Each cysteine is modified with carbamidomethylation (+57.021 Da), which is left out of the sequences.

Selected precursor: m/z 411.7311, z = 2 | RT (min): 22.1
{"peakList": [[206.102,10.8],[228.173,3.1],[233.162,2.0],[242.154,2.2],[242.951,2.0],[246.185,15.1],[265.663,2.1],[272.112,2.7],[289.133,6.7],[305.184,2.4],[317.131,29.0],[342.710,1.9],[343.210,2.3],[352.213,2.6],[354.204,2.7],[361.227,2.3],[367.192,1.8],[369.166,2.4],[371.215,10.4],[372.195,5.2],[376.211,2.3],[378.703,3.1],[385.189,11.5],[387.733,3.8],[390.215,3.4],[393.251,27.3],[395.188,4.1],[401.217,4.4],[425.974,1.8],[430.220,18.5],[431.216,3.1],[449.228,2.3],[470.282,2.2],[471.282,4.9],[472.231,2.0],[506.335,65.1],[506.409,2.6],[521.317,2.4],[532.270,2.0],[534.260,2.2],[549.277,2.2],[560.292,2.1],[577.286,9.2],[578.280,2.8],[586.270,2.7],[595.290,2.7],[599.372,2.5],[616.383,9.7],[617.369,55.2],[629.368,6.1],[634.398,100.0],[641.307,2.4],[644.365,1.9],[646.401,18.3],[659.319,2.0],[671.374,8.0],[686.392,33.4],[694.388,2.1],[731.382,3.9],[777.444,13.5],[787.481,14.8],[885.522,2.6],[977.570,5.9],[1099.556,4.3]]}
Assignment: MANLFVK (favoured)
Neutral mass: 821.448 Da
Peak labels: 228.173 [y2-H2O] | 246.185 [y2] | 289.133 [a3] | 317.131 [b3] | 393.251 [y3] | 430.220 [b4] | 506.335 [y4] | 577.286 [b5] | 659.319 [b6-NH3]

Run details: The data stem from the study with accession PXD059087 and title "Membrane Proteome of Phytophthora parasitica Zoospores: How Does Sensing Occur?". In terms of species, the sample is from Phytophthora nicotianae. Sample details: material: zoospore flagella membrane fraction; time: zoospore stage; medium: V8 liquid medium, then 2% water agar for 7 days, zoospores released in water; extract: membrane-enriched (Mem-PER), SDS-PAGE gel band in-gel tryptic digest. Enzyme: trypsin. MS/MS acquired on timsTOF Pro.